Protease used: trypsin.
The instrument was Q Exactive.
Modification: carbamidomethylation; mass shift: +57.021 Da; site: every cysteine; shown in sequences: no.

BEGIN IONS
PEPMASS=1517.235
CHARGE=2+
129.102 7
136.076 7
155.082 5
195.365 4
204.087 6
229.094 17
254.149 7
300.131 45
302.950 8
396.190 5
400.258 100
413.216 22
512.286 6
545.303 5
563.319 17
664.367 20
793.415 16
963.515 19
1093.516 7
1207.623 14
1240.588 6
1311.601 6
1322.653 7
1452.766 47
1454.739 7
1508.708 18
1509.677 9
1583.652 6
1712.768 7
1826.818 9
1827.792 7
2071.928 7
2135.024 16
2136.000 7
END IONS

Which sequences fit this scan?
- NNAIVCNIGHFDNEIDMLGLETYPGVK [99%]

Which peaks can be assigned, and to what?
{"400.258": "y4", "300.131": "b3", "413.216": "b4", "664.367": "y6", "963.515": "y9", "1508.708": "precursor-NH3 2+", "563.319": "y5", "229.094": "b2", "2135.024": "y19", "793.415": "y7", "1207.623": "y11", "1826.818": "b16", "129.102": "y1-H2O", "254.149": "int(PGV)", "1322.653": "y12", "1093.516": "b10", "136.076": "Y immonium", "512.286": "b5", "1240.588": "b11", "155.082": "int(PG)", "396.190": "b4-NH3"}

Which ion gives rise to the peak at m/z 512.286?
That's b5 at m/z 512.286, in other words the first 5 residues (NNAIV), charge 1+.

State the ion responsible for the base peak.
The peak at m/z 400.258 comes from y4, that is, the last 4 residues (PGVK), charge 1+.

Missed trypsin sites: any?
None were missed.